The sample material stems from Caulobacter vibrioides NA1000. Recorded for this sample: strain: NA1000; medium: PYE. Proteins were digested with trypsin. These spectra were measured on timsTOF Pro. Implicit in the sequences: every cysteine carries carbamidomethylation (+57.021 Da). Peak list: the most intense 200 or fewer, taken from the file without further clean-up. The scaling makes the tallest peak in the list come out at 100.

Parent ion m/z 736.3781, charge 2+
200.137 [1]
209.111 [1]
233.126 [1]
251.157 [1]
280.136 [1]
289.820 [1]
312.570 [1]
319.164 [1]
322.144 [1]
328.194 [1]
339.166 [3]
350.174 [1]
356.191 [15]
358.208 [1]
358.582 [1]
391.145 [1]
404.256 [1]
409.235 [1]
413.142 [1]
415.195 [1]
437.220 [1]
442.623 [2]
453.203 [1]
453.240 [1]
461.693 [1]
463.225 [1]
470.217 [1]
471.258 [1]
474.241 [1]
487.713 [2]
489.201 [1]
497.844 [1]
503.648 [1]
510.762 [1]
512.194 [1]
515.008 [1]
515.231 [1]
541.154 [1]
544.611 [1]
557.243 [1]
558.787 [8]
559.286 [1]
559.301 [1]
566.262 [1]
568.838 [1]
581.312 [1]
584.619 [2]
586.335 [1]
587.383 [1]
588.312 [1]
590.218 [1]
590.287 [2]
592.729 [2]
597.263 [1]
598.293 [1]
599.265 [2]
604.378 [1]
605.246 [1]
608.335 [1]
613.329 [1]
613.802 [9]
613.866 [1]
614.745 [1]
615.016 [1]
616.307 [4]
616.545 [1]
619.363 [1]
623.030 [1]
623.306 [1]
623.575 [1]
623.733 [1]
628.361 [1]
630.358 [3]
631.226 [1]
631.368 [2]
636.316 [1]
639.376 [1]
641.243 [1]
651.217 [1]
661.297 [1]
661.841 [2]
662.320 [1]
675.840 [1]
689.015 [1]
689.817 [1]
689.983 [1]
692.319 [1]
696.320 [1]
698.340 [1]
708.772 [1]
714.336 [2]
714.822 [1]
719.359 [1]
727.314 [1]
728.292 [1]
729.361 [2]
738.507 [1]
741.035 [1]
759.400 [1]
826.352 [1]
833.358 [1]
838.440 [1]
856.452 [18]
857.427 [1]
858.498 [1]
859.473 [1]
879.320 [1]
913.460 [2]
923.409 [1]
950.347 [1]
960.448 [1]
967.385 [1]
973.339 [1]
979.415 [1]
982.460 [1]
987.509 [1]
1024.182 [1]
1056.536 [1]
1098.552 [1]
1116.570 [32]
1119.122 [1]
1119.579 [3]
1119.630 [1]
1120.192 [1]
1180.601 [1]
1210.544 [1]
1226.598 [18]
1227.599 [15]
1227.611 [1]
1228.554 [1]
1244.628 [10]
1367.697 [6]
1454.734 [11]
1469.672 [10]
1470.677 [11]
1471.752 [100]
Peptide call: NLQPYPEPEKTR (90%)
Calculated monoisotopic mass: 1470.7467 Da; Intensity explained: 53%; Organism: Caulobacter vibrioides; Precursor neutral mass: 1470.742 Da
Identified fragments: 200.14 a2, 328.19 a3, 339.17 b3-NH3, 356.19 b3, 404.26 y3, 453.24 b4, 558.79 y9 2+, 559.29 y9 2+ 13C, 588.31 a5, 590.29 b10-NH3 2+, 598.29 b5-H2O, 613.33 y5-NH3, 616.31 b5, 630.36 y5, 631.37 y5 13C, 759.40 y6, 838.44 y7-H2O, 856.45 y7, 1098.55 y9-H2O, 1116.57 y9, 1244.63 y10, 1471.75 precursor